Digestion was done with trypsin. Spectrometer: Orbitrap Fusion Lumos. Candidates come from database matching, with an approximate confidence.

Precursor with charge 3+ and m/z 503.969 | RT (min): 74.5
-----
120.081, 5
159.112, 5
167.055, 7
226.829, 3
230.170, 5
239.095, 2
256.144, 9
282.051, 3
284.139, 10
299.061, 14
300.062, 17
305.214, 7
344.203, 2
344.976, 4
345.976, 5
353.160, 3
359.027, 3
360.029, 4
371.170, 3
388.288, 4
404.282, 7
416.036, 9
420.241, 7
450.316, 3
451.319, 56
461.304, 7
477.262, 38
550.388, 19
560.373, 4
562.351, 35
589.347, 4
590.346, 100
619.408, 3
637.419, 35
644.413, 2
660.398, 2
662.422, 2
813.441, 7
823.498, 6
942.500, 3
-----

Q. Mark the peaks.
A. 451.319 -> y(1)+ +K(tmtpro), 550.388 -> y(2)+ +V, 637.419 -> y(3)+ +S, 823.498 -> y(4)+ +W, 420.241 -> b(1)+ +(tmtpro)-D, 477.262 -> b(2)+ +G, 590.346 -> b(3)+ +L, 619.408 -> y(3)-H2O+, 942.500 -> b(6)-H2O+, 562.351 -> a(3)+, 256.144 -> PW-CO internal, 284.139 -> PW internal, 353.160 -> PWS-H2O internal, 371.170 -> PWS internal, 305.214 -> tag ion

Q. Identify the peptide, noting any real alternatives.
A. (tmtpro)-DGLPWSVK(tmtpro)
Conf.: very strong, 99%